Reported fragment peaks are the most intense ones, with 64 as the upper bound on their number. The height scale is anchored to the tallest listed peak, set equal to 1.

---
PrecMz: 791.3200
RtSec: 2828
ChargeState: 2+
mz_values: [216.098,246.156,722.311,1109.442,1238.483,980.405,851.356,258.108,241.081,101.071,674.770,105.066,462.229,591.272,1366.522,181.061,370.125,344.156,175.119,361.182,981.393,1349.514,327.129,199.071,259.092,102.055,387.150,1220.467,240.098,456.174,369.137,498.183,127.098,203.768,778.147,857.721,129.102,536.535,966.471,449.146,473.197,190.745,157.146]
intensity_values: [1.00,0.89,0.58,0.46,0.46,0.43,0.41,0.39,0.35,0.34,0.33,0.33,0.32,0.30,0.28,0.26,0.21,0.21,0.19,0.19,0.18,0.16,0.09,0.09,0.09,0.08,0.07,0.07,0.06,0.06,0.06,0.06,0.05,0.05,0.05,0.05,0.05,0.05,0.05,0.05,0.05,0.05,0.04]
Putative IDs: {"SQQEEEEMETDAR": 0.99}
Mods: none
Monoisotopic mass: 1580.6260 Da
Mass error: -0.4 ppm
Matched intensity: 81%
Bonds covered: 11 of 12
Taxon: Homo sapiens
Observed mass: 1580.625 Da
Explained peaks:
- 101.07: Imm-Q
- 102.06: Imm-E
- 175.12: y1
- 199.07: b2-NH3
- 216.10: b2
- 240.10: int. QE-H2O
- 241.08: int. EE-H2O
- 246.16: y2
- 258.11: int. QE
- 259.09: int. EE
- 327.13: b3-NH3
- 344.16: b3
- 361.18: y3
- 369.14: int. QEE-H2O
- 387.15: int. QEE
- 456.17: b4-NH3
- 462.23: y4
- 473.20: b4
- 591.27: y5
- 674.77: y11-H2O^2
- 722.31: y6
- 851.36: y7
- 980.41: y8
- 1109.44: y9
- 1220.47: y10-H2O
- 1238.48: y10
- 1349.51: y11-NH3

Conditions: The sample comes from Homo sapiens. Sample details: material: prostate tissue, FFPE radical prostatectomy; method: Super-SILAC spike-in standard, Q Exactive; extract: whole cell protein extract, FASP digest, SAX fractionation. The data were collected using HCD fragmentation.